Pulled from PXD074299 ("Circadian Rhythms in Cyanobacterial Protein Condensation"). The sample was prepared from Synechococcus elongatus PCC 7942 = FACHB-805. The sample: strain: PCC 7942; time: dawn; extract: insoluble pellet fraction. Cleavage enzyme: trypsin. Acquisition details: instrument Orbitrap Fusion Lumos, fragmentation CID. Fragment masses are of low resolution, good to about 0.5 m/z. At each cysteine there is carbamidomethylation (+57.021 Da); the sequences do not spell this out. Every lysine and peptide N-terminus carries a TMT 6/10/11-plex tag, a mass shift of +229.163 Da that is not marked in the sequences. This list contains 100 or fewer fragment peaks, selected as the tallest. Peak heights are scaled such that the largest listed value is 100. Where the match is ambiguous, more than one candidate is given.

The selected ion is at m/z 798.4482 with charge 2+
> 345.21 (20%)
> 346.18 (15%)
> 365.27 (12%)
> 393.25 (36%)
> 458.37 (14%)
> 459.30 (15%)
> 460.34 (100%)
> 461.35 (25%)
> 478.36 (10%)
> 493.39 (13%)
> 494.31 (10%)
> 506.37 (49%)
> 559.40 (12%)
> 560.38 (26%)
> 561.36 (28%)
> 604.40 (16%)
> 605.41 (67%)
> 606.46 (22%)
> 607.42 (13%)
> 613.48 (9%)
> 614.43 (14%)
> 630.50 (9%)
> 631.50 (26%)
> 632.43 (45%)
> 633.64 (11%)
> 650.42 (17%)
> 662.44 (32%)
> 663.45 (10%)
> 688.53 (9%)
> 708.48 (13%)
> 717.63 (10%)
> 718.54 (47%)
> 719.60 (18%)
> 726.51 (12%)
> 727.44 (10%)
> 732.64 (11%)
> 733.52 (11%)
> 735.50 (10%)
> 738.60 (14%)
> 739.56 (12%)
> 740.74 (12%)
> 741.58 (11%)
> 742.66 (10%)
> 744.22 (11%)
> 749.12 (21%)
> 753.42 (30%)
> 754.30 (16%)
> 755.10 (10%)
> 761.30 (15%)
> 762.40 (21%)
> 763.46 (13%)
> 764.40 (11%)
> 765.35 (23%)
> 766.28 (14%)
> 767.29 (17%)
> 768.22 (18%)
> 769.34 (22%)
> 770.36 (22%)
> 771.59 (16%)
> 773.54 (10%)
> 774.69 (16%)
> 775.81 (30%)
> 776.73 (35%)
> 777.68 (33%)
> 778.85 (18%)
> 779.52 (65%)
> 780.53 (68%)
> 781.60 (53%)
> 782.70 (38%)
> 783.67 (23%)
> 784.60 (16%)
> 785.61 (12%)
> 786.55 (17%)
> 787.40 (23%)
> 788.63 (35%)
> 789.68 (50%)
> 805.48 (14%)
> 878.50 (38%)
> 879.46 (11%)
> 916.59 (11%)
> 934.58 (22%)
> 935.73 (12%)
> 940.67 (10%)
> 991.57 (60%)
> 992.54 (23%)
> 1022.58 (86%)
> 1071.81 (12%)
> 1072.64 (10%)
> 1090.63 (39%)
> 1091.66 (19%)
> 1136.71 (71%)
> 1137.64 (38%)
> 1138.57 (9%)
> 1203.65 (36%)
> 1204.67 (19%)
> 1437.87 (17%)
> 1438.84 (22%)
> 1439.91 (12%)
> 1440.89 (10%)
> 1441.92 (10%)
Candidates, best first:
- YLVLSESDATLR	0.99
Modifications: only the fixed ones
Elemental formula: C68[13C]4H119N16[15N]O23
Theoretical neutral mass: 1594.8769 Da
Explained intensity: 38%
Precursor neutral mass: 1594.882 Da
Order not shown by the fragments: S7-D8, A9-R12
Peaks accounted for:
mz,ion
365.27,a1
393.25,b1
460.34,y4
461.35,y4+i
478.36,a2
506.37,b2
605.41,b3
606.46,b3+i
662.44,y6
663.45,y6+i
718.54,b4
719.60,b4+i
789.68,prec-18^2
805.48,b5
878.50,y8
879.46,y8+i
916.59,b6-18
934.58,b6
935.73,b6+i
991.57,y9
992.54,y9+i
1090.63,y10
1091.66,y10+i
1136.71,b8
1137.64,b8+i
1203.65,y11
1204.67,y11+i